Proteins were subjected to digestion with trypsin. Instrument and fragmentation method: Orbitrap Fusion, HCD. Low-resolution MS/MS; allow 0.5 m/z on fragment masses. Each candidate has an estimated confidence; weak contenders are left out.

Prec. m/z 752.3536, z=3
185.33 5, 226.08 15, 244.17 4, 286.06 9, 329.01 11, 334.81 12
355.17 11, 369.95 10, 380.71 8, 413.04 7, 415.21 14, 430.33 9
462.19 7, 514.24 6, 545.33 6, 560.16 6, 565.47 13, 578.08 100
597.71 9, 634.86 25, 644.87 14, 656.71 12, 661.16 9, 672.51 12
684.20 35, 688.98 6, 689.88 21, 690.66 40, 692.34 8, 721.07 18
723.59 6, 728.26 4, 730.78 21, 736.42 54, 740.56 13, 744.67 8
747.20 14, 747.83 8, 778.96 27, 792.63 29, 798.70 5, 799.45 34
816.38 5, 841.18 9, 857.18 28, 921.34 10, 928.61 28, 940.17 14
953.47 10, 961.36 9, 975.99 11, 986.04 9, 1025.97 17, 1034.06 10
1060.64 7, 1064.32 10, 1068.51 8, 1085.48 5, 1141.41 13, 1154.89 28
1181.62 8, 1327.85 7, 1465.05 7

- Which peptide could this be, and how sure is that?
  {"STPKEETVNDPEEAGHRSGSK": "high"}

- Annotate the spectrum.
  578.08 y11++, 799.45 y8, 792.63 y15++, 928.61 y9, 1154.89 y11, 857.18 y16++, 689.88 y19+++, 672.51 b6, 1034.06 y19++, 692.34 y13++, 1181.62 b11-NH3, 462.19 y13+++, 1327.85 b12, 723.59 y20+++